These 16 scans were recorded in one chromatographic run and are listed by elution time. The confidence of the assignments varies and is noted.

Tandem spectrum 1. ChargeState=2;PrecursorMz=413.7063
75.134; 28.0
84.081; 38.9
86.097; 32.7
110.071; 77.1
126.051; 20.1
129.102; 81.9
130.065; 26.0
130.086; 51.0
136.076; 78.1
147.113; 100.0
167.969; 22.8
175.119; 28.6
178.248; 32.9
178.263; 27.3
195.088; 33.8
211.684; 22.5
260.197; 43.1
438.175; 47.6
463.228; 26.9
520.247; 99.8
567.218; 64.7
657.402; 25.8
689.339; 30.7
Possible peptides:
* HGGADEIK (prob. 0.90)
Modified residues: none; Chemical formula: C34H55N11O13; Matched intensity: 55%
Labelled peaks:
ion	m/z
imm. K-NH3	84.081
imm. L/I	86.097
imm. H	110.071
y1-H2O	129.102
y1-NH3	130.086
y1	147.113
b2	195.088
y2	260.197
b5	438.175
b6	567.218

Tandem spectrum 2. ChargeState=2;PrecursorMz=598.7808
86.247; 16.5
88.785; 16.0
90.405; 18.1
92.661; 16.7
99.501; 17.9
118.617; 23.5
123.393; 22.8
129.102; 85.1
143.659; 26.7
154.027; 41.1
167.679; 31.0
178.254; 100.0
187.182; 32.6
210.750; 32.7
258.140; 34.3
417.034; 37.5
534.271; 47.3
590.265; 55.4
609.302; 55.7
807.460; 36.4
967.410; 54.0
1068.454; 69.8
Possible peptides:
* KTENDFNNSK (prob. 0.90)
Modified residues: none; Chemical formula: C49H77N15O20; Matched intensity: 37%
Labelled peaks:
ion	m/z
y1-H2O	129.102
precursor-NH3++	590.265
y5	609.302
y8	967.410
y9	1068.454

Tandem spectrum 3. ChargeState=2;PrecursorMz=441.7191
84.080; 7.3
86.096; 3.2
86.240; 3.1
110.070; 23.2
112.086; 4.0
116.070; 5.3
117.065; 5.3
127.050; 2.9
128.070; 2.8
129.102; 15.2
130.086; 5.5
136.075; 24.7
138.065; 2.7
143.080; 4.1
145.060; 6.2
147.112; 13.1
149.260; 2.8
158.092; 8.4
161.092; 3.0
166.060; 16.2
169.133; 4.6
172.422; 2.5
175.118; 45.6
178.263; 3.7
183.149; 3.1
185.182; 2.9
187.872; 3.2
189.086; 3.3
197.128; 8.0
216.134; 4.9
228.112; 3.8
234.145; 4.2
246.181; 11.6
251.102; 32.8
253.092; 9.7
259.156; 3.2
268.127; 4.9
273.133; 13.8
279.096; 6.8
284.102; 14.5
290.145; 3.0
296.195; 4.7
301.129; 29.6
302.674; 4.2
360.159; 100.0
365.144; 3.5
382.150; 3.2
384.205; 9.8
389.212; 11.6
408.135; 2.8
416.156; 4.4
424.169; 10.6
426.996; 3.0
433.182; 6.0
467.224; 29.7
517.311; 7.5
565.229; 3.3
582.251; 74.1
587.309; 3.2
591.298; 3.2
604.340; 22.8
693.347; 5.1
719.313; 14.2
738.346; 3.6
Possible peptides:
* DYSKVDR (prob. 0.95)
Modified residues: none; Chemical formula: C37H59N11O14; Matched intensity: 27%
Labelled peaks:
ion	m/z
imm. K-NH3	84.080
imm. R-NH3	112.086
imm. Y	136.075
y1-NH3	158.092
y1	175.118
a2	251.102
y4++	259.156
b2	279.096
y2	290.145
y5++	302.674
y6++	384.205
y3	389.212
y4	517.311
y5-NH3	587.309
y5	604.340

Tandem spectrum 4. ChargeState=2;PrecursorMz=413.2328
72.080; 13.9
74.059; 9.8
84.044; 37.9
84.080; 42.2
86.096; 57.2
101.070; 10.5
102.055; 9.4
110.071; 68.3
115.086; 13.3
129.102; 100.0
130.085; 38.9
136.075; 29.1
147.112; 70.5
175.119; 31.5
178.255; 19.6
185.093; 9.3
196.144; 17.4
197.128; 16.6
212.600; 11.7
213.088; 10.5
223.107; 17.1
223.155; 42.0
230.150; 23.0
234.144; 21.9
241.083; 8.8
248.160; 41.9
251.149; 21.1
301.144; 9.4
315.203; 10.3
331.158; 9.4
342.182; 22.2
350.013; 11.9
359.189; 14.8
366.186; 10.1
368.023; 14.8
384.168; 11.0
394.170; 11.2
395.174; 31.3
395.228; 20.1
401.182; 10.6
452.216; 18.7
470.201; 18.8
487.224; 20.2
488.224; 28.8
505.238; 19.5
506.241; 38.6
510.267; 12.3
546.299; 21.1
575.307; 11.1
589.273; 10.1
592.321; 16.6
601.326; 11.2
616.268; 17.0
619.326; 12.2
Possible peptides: no reliable match

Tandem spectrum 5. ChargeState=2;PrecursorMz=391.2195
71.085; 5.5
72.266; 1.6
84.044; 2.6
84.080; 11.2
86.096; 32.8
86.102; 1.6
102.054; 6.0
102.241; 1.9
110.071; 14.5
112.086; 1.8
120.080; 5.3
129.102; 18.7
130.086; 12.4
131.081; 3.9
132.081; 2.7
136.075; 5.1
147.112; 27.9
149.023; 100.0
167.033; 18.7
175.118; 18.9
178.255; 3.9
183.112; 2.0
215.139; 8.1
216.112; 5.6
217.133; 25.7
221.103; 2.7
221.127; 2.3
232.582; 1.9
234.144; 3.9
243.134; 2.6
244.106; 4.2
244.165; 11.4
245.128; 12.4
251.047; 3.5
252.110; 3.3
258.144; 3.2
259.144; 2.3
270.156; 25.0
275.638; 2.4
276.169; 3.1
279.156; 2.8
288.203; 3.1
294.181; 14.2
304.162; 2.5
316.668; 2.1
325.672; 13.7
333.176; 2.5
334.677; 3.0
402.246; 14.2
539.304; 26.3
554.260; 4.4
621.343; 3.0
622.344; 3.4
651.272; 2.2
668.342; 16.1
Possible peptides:
* LEHGGLR (prob. 0.55)
Labelled peaks:
ion	m/z
imm. E-H2O	84.044
imm. L/I	86.096
imm. E	102.054
imm. H	110.071
imm. R-NH3	112.086
y1	175.118
a2	215.139
b2	243.134
internal-HGG	252.110
y5++	270.156
y2	288.203
b6++	304.162
y6-H2O++	325.672
y6++	334.677
y4	402.246
y5	539.304
y6	668.342

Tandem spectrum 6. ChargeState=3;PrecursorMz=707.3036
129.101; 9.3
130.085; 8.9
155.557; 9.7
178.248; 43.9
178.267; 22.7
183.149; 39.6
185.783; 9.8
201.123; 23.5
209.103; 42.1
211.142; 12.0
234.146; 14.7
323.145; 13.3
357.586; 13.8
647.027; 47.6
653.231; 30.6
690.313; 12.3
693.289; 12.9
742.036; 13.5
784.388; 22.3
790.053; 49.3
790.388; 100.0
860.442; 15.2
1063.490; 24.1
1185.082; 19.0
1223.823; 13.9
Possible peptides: no confident match

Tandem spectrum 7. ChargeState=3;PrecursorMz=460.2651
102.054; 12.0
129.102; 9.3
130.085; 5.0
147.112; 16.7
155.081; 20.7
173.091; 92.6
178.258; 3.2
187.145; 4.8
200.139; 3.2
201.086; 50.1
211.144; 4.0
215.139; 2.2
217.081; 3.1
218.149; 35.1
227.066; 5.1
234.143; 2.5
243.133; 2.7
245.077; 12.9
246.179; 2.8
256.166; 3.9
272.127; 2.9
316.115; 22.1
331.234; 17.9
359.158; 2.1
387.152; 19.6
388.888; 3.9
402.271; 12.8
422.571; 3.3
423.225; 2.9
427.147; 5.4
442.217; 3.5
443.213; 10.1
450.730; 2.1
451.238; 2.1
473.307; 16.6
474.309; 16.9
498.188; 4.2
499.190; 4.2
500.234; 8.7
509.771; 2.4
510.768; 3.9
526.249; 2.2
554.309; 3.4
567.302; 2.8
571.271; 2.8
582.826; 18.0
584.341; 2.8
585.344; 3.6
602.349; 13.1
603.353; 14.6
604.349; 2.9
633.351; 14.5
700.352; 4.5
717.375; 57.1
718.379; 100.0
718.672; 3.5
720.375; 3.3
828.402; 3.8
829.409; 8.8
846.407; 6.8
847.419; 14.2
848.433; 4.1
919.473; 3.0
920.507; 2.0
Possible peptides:
* LTGHERPLTQVK (prob. 0.75)
Labelled peaks:
ion	m/z
imm. E	102.054
y1-H2O	129.102
y1-NH3	130.085
y1	147.112
a2	187.145
b2	215.139
y2	246.179
y10+++	388.888
y11+++	422.571
y9++	554.309
b10++	567.302
y10++	582.826
y11++	633.351
Apparently also in the isolation window: AEDEAALAK (2+, m/z 459.23): b2 201.086, y2 218.149, b3 316.115, y3 331.234, y4 402.271, y5 473.307, y6 602.349, y7 717.375

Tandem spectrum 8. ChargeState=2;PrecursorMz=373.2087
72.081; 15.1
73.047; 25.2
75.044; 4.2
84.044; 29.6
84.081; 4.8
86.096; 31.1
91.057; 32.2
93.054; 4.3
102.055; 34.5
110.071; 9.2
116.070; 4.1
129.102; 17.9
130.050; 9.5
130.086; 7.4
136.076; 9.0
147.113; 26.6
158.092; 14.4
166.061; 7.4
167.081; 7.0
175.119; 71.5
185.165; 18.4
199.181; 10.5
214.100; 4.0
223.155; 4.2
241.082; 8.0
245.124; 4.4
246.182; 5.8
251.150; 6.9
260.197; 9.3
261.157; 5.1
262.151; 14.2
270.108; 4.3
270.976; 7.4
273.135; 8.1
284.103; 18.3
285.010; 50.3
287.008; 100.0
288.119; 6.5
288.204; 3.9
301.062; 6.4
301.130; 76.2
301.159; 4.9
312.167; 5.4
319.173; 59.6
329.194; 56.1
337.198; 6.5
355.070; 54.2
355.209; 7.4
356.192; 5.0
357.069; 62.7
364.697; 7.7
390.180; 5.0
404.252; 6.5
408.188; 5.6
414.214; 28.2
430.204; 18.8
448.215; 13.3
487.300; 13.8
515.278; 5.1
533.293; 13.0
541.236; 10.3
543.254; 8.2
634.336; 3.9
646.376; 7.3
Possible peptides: unassigned

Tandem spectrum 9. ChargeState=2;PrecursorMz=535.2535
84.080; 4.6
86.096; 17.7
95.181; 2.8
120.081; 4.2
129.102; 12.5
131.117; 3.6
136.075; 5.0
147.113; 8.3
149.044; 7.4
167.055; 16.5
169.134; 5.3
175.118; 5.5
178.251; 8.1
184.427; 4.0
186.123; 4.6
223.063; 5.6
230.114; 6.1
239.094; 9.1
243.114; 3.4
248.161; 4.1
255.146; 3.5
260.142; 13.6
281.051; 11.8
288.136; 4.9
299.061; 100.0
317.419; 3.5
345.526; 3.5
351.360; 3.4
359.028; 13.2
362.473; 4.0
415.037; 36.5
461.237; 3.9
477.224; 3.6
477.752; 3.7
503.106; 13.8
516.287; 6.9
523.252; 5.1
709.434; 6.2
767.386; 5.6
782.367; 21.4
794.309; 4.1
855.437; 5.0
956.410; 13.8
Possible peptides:
* LC[+71.0371]GTFSNEK (prob. 0.60)
Labelled peaks:
ion	m/z
imm. K-NH3	84.080
imm. L/I	86.096
imm. F	120.081
y1-H2O	129.102
y1	147.113
y4-H2O++	230.114
a2	260.142
b2	288.136
y4	477.224
y7	782.367
y8	956.410

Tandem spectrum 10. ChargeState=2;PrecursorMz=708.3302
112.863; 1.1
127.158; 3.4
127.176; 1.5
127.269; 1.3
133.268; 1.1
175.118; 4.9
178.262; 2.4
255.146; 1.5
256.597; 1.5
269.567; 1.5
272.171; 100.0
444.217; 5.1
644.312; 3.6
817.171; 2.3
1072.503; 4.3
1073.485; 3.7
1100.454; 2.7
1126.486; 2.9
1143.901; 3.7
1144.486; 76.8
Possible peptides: no confident match

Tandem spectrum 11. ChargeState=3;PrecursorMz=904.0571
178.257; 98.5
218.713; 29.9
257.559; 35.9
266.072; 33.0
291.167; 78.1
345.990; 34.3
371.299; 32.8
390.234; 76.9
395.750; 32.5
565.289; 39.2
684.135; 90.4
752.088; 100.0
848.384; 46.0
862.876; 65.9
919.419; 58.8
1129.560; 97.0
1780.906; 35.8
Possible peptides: unidentified

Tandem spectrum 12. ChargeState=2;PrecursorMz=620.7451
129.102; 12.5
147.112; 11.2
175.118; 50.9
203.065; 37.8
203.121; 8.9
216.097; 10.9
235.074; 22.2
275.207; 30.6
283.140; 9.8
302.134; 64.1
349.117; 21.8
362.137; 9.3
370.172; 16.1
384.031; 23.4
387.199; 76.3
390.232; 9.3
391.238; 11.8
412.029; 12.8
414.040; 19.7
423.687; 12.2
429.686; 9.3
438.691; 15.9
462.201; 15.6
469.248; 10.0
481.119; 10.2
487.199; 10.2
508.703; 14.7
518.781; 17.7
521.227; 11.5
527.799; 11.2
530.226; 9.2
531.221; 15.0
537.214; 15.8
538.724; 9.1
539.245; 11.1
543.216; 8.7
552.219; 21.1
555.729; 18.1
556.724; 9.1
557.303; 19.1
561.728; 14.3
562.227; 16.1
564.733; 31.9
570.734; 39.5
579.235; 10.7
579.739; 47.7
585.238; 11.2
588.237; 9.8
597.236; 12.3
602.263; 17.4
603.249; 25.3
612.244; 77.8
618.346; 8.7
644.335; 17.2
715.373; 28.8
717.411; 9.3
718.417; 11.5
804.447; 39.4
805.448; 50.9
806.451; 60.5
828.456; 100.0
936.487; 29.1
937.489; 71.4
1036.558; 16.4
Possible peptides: no confident match

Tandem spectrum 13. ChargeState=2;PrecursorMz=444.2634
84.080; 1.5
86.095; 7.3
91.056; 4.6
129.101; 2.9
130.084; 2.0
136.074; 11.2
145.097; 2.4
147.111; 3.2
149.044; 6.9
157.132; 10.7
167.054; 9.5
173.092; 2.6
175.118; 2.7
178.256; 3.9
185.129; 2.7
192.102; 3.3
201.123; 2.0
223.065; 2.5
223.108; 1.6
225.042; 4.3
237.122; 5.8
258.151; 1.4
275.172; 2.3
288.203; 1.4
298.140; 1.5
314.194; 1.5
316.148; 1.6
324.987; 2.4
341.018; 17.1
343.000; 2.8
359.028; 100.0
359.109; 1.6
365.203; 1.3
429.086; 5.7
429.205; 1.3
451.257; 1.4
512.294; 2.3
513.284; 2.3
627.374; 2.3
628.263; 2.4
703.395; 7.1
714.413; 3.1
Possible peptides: none found

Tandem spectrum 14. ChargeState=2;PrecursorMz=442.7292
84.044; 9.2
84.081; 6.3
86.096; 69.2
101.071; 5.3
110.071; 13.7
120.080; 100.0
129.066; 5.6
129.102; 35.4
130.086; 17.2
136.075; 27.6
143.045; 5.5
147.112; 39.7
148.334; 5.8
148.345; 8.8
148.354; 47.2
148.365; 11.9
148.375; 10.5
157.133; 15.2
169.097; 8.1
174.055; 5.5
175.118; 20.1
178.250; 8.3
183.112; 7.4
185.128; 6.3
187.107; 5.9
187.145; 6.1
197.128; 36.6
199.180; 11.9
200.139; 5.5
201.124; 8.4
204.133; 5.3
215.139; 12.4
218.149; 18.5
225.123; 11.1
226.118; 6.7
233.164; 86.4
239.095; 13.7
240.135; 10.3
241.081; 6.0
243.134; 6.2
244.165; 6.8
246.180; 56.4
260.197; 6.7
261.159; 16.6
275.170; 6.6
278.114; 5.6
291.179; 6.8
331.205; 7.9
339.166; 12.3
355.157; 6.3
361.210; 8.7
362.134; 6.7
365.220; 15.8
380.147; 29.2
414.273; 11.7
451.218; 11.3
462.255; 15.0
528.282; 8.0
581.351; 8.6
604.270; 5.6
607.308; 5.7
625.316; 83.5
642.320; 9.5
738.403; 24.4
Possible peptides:
* ELNYFAK (prob. 0.85)
Modified residues: none; Chemical formula: C42H61N9O12; Matched intensity: 37%
Labelled peaks:
ion	m/z
imm. E-H2O	84.044
imm. K-NH3	84.081
imm. L/I	86.096
imm. F	120.080
y1-H2O	129.102
y1-NH3	130.086
imm. Y	136.075
y1	147.112
y2-H2O	200.139
y2-NH3	201.124
a2	215.139
y2	218.149
b2-H2O	225.123
b2	243.134
b3-H2O	339.166
y3	365.220
y4	528.282
y5	642.320

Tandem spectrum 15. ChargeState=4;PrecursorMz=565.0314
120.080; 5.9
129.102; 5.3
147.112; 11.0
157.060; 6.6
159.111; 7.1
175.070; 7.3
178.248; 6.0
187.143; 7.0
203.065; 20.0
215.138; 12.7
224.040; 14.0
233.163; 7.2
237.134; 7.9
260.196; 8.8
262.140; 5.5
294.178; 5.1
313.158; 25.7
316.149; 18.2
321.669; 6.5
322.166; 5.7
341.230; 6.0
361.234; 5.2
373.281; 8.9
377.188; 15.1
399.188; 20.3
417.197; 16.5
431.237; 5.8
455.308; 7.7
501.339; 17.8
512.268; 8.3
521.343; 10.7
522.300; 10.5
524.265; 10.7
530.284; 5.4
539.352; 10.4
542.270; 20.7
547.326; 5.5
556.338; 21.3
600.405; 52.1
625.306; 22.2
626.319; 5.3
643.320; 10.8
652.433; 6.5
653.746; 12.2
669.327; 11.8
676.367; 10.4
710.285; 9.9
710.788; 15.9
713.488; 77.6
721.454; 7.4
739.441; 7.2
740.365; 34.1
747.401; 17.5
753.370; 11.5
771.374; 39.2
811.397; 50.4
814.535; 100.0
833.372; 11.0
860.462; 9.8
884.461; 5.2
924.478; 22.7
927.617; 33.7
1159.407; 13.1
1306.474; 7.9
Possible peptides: not identified
Several fragments fit a peptide of similar m/z: SDLTLVQILK (2+, m/z 565.34): y1 147.112, b2 203.065, y2 260.196, b3 316.149, y3 373.281, b4 417.197, y4 501.339, b5 530.284, y5 600.405, y6 713.488, y7 814.535

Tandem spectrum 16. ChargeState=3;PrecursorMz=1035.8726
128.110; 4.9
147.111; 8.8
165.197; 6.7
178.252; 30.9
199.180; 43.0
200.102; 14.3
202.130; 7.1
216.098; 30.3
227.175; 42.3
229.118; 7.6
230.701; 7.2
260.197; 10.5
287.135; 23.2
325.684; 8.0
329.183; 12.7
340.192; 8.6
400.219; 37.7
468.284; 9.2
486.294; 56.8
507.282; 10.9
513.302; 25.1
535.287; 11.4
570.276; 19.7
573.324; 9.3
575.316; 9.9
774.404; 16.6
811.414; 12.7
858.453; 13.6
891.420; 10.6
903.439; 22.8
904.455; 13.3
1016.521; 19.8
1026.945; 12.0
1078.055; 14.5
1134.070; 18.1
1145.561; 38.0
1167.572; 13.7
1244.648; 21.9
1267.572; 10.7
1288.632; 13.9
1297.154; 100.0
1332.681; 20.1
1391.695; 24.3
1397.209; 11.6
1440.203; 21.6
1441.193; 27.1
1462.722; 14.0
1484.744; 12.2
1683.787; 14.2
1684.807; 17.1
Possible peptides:
* GTGALIFVIDSQDDYMEALARLHLTVTR (prob. 0.60)
Labelled peaks:
ion	m/z
b3	216.098
b4	287.135
b5	400.219
b6	513.302
y17++	1016.521
y22-NH3++	1288.632
y22++	1297.154

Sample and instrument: Peptides were generated by digestion with trypsin. MS2 fragmentation method: HCD.